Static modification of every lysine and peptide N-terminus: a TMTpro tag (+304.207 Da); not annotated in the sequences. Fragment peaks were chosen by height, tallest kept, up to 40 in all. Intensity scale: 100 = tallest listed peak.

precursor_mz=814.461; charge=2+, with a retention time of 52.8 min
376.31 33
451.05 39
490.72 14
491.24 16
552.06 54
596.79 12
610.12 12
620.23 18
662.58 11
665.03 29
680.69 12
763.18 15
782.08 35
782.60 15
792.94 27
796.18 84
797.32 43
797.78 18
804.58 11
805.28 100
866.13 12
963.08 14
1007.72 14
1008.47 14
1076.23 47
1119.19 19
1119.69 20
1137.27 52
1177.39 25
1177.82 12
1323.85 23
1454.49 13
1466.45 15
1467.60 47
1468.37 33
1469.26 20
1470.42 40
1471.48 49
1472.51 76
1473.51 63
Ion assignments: y1 451.05 | y2 552.06 | y3 665.03 | y6 1008.47 | y7 1137.27 | b2 491.24 | b3 620.23 | b6 963.08 | b7 1076.23 | b8 1177.39 | parent-H2O^2+ 805.28
Call: ADESQQLTK, very high
PTMs: only the fixed ones
Formula: C57[13C]14H120N14[15N]4O24
Intensity explained: 34%
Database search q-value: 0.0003
Source protein: Gp3.3 (3.3, B6V2N6)
Protein's organism: Bacillus phage
Observed mass: 1626.907 Da
Residues the ladder does not order: A1-D2, S4-Q6

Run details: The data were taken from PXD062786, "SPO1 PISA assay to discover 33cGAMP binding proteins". Species sampled: Bacillus phage SPO1. Experimental condition: material: phage-infected cell lysate; extract: soluble protein after heat treatment (PISA); multiplexed conditions: buffer control, 3′3′-cGAMP 200 µM, 3′3′-cGG 200 µM; heat gradient 48–58 °C. Proteins were cut into peptides with trypsin. Fragmentation: CID; instrument: Orbitrap Eclipse. Expect fragment mass errors of up to 0.5 m/z.